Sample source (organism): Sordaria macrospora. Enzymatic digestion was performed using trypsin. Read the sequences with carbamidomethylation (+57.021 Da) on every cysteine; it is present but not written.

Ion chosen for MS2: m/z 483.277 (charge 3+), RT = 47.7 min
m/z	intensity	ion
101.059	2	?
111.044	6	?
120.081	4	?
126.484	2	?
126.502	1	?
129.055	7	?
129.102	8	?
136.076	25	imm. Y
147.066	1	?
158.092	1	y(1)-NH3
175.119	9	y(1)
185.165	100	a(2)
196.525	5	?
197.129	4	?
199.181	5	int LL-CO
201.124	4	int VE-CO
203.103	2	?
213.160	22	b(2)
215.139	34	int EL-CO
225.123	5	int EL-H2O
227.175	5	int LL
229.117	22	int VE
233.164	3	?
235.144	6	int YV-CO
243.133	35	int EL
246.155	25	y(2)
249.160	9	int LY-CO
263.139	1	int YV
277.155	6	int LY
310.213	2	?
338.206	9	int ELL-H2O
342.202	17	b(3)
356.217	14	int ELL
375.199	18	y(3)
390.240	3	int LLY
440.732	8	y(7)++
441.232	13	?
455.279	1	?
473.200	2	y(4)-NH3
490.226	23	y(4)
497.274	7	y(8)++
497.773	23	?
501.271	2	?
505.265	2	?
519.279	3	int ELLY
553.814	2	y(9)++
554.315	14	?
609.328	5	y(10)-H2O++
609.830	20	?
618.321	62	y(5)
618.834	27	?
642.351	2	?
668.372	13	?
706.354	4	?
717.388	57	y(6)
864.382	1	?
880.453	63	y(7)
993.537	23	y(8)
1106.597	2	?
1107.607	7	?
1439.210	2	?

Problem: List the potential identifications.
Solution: LVELLYVKDEAR
How sure: 0.99
Could also be: none found

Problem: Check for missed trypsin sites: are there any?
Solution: The missed-cleavage count is 1, with no cut after K8.

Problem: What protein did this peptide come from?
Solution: Fatty acid synthase subunit beta (SMACR_00840, A0A8S8ZKQ6), residues 939 to 950.

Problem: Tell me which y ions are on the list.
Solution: y1, y2, y3, y4, y5, y6, y7, y8 and y9.